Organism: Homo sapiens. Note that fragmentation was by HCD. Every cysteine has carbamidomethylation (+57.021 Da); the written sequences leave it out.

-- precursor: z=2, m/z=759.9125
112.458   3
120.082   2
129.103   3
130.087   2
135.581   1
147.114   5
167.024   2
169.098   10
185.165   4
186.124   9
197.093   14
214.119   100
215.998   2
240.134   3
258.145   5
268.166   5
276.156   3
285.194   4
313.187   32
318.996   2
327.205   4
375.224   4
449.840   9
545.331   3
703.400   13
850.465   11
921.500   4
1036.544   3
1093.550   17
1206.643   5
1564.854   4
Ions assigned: y1 +K = 147.114; y2 +E = 276.156; y3 +V = 375.224; y5 +GI = 545.331; y7 +GT = 703.400; y8 +F = 850.465; y9 +A = 921.500; y10 +D = 1036.544; y11 +G = 1093.550; y12 +L = 1206.643; b2 +VN = 214.119; b3 +V = 313.187; y1-H2O = 129.103; y1-NH3 = 130.087; y2-H2O = 258.145; b2-NH3 = 197.093; a2 = 186.124; a3 = 285.194; internal-NVL = 327.205; imm(F) = 120.082
Candidate sequences:
1. VNVLGDAFGTGIVEK	high
Modifications: none; Elemental formula: C68H111N17O22; Monoisotopic mass: 1517.8090 Da; Precursor error: +1.0 ppm; Share of listed intensity explained: 85%; From protein: Excitatory amino acid transporter 3 (SLC1A1, P43005); Measured neutral mass: 1517.810 Da